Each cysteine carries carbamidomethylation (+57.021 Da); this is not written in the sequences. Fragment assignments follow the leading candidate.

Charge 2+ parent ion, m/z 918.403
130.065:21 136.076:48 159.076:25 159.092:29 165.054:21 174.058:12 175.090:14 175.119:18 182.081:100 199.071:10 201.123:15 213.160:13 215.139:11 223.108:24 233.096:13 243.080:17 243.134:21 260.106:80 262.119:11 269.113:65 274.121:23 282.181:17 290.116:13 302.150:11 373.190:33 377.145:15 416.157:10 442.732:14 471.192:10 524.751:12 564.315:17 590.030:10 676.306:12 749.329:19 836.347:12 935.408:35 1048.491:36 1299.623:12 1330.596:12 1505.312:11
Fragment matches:
| m/z | ion |
|---|---|
| 182.08 | y1 |
| 269.11 | y2 |
| 471.19 | y4 |
| 260.11 | b2 |
| 373.19 | b3 |
| 749.33 | b6 |
| 935.41 | b7 |
| 1048.49 | b8 |
| 159.08 | int(AS) |
| 215.14 | int(LE-CO) |
| 233.10 | int(TM) |
| 243.13 | int(LE) |
| 262.12 | int(FN) |
| 274.12 | int(CI) |
| 290.12 | int(MAS) |
| 377.15 | int(FND) |
| 416.16 | int(NDW) |
| 136.08 | Imm-Y |
| 159.09 | Imm-W |
Top candidate: VCIFNDWLESTMASY
Certainty: confident
Calculated mass: 1834.7906 Da | Share of listed intensity explained: 66% | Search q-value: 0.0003 | Neutral mass: 1834.791 Da | Order taken from the database: V1-C2, F4-D6, E9-T11, M12-A13

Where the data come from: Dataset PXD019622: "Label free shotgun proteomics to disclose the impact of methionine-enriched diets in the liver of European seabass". The biological source of the sample is Dicentrarchus labrax. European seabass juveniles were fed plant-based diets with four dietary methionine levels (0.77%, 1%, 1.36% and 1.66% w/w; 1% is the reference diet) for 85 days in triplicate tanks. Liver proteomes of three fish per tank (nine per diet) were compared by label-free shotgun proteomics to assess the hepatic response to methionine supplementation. The sample: material: liver; time: 85 days of feeding. Proteins were subjected to digestion with trypsin. Run on Q Exactive.